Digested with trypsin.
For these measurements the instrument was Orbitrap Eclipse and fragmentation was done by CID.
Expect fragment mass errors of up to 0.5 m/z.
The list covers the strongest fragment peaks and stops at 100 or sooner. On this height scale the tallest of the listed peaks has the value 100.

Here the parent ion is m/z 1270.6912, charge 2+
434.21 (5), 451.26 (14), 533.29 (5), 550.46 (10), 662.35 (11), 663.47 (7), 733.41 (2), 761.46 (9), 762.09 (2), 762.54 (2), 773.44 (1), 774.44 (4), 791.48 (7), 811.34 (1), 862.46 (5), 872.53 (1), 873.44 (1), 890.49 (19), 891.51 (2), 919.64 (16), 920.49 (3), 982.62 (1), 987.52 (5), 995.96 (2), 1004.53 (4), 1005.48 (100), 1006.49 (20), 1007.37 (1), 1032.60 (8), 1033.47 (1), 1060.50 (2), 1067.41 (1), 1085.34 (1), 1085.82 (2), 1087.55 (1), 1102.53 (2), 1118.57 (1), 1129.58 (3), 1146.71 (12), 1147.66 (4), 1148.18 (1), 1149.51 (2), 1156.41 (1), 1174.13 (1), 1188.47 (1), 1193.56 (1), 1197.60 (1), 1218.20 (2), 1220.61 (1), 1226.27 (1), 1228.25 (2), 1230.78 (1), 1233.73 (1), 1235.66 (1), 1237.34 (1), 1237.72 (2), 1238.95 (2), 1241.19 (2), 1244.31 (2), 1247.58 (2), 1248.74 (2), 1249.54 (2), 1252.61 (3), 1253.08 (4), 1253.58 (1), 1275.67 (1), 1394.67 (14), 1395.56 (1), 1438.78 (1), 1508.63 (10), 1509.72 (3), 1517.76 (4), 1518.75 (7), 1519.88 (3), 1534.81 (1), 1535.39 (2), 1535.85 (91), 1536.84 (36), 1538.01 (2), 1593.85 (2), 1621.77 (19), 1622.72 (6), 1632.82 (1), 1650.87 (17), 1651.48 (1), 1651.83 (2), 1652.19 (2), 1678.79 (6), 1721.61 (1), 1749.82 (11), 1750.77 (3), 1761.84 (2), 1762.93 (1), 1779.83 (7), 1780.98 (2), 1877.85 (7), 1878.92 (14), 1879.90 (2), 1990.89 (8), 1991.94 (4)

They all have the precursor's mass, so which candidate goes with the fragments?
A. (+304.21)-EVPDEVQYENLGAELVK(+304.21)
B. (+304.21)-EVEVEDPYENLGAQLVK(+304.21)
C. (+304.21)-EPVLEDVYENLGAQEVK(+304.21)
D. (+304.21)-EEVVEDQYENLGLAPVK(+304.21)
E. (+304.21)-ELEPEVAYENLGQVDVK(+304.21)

B, which is (+304.21)-EVEVEDPYENLGAQLVK(+304.21).

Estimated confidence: 99%
Fragment ions: 1005.48 b(6) | 1535.85 y(11) | 1536.84 y(11) iso1 | 1006.49 b(6) iso1 | 890.49 b(5) | 1621.77 b(11) | 1650.87 y(12) | 919.64 y(6) | 451.26 y(1) | 1394.67 b(9) | 1878.92 y(14) | 1146.71 y(8) | 662.35 b(3) | 1749.82 b(13) | 550.46 y(2) | 1508.63 b(10) | 761.46 b(4) | 1990.89 b(15) | 1032.60 y(7) | 1779.83 y(13) | 663.47 y(3) | 1877.85 b(14) | 791.48 y(4) | 1518.75 y(11)-NH3 | 1622.72 b(11) iso1 | 1678.79 b(12) | 434.21 b(1) | 987.52 b(6)-H2O | 774.44 y(4)-NH3 | 1004.53 y(15)^2 | 1991.94 b(15) iso1 | 1517.76 y(11)-H2O | 1147.66 y(8) iso1 | 1509.72 b(10) iso1 | 920.49 y(6) iso1 | 1519.88 y(11)-NH3 iso1 | 1129.58 y(8)-NH3 | 1750.77 b(13) iso1 | 1780.98 y(13) iso1 | 1247.58 b(8)-H2O | 1879.90 y(14) iso1 | 1761.84 y(13)-H2O | 891.51 b(5) iso1 | 1248.74 b(8)-H2O iso1 | 1033.47 y(7) iso1 | 1395.56 b(9) iso1